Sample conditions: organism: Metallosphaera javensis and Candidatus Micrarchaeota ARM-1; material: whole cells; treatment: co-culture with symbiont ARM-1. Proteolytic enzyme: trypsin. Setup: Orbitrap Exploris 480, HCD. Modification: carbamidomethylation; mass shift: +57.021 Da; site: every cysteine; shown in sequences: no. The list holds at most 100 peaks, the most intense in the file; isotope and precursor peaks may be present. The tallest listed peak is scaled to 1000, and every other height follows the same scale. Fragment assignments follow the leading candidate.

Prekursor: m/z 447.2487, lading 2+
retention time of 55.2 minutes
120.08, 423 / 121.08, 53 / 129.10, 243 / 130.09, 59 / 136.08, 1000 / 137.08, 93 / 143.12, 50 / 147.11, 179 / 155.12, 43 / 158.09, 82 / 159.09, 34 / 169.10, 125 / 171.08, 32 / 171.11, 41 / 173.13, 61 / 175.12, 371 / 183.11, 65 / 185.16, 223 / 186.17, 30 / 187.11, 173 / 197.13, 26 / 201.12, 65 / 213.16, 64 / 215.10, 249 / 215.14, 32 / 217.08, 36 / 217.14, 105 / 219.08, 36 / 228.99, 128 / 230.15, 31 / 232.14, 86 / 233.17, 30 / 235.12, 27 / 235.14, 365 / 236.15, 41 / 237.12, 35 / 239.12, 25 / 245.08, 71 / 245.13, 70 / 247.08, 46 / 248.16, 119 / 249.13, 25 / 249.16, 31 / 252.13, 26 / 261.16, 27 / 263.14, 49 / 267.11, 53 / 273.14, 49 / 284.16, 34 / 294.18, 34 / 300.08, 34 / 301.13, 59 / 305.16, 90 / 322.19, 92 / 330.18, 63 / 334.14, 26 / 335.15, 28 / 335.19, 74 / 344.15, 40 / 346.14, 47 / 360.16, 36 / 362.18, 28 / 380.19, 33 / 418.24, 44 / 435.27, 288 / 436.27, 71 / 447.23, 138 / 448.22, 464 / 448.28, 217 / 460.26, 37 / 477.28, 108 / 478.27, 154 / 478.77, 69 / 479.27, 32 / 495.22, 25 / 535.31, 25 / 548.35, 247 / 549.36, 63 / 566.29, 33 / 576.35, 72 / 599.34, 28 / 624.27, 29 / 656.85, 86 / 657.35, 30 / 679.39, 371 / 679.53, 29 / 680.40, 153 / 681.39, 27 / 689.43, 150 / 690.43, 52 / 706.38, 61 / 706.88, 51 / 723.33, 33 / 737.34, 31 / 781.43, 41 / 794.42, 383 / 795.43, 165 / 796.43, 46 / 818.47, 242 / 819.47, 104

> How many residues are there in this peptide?
7 residues long.

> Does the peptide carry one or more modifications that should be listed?
No reportable modification.

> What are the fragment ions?
ion	m/z
imm F	120.08
imm F M+1	121.08
y1-NH3	158.09
y1	175.12
a2	187.11
b2	215.10
y2-NH3	305.16
y2	322.19
b3	346.14
int. DMI	360.16
y3-NH3	418.24
y3	435.27
y3 M+1	436.27
y4	548.35
y4 M+1	549.36
y5	679.39
y5 M+1	680.40
y6	794.42
y6 M+1	795.43
y6 M+2	796.43

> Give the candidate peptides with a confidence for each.
VDMIIFR (0.99)

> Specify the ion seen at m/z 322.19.
m/z 322.19 is y2: the last 2 residues (FR), charge 1+.

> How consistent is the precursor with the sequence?
Taking 447.2493 as the calculated m/z, the error equals -1.4 ppm.